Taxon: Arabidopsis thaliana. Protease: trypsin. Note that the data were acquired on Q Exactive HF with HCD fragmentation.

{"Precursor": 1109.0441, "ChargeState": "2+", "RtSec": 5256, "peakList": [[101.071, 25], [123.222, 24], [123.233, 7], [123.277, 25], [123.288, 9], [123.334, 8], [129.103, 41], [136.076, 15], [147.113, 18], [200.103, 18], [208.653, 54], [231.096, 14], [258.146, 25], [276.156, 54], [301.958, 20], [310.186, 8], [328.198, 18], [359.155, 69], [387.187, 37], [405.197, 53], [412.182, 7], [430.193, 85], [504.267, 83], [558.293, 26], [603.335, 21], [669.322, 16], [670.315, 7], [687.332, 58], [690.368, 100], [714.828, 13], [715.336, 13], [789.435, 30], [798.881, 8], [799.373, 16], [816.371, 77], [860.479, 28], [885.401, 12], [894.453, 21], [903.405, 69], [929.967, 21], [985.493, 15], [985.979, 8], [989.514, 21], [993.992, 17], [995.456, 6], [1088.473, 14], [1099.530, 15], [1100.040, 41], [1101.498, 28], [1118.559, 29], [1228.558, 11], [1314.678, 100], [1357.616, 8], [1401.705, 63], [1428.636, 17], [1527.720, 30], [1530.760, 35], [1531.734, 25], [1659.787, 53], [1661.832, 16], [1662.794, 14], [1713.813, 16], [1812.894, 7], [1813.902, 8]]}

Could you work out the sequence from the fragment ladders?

The precursor, m/z 1109.0441 with charge state 2+, has neutral mass 2216.074 Da.

From the C-terminus, the y series, with water plus one proton (19.018) as its origin:
y1 147.113: +128.095 = K
y2 276.156: +129.043 = E
y3 405.197: +129.041 = E
y4 504.267: +99.070 = V
y5 603.335: +99.068 = V
y6 690.368: +87.033 = S
y7 789.435: +99.067 = V
y8 860.479: +71.044 = A
y9 989.514: +129.035 = E
y10 1118.559: +129.045 = E
y12 1314.678: +196.119 = possibly P + V (order not shown)
y13 1401.705: +87.027 = S
y14 1530.760: +129.055 = E
y15 1659.787: +129.027 = E
From the final y ion to the full peptide (MH+): 557.29 = unidentified residues

Reading the b ions from the N-terminus, with a proton (1.007) as the start:
b2 231.096: +230.089 = possibly E + T (order not shown)
b3 359.155: +128.059 = Q
b4 430.193: +71.038 = A
b5 558.293: +128.100 = K
b6 687.332: +129.039 = E
b7 816.371: +129.039 = E
b8 903.405: +87.034 = S
b10 1099.530: +196.125 = possibly P + V (order not shown)
b11 1228.558: +129.028 = E
b12 1357.616: +129.058 = E
b13 1428.636: +71.020 = A
b14 1527.720: +99.084 = V
b 1713.813: +186.093 = possibly W, or S + V (order not shown)
b 1812.894: +99.081 = V
Last b -> MH+ - H2O (whole peptide): 386.18 = unidentified residues

Together the steps give {230.089}QAKEES{196.125}EEAVSVVEEK, with each open stretch written as its mass.

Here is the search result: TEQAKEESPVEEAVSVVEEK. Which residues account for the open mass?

- TE: calculated 230.090, observed 230.089
- PV: calculated 196.121, observed 196.125
Its calculated mass is 2216.070 Da, and the precursor gives 2216.074.

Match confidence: 99%
Assigned peaks:
147.113: y1
276.156: y2
405.197: y3
504.267: y4
603.335: y5
690.368: y6
789.435: y7
860.479: y8
989.514: y9
1118.559: y10
1314.678: y12
1401.705: y13
1530.760: y14
1659.787: y15
894.453: y16^2
929.967: y17^2
993.992: y18^2
231.096: b2
359.155: b3
430.193: b4
558.293: b5
687.332: b6
816.371: b7
903.405: b8
1099.530: b10
1228.558: b11
1357.616: b12
1428.636: b13
714.828: b13^2
1527.720: b14
1713.813: b16
1812.894: b17
129.103: y1-H2O
258.146: y2-H2O
387.187: y3-H2O
985.493: y18-NH3^2
412.182: b4-H2O
669.322: b6-H2O
670.315: b6-NH3
885.401: b8-H2O
798.881: b15-H2O^2
799.373: b15-NH3^2
1100.040: prec-H2O^2
200.103: QA internal
328.198: QAK internal
101.071: Imm-Q
715.336: b13^2 iso1
1813.902: b17 iso1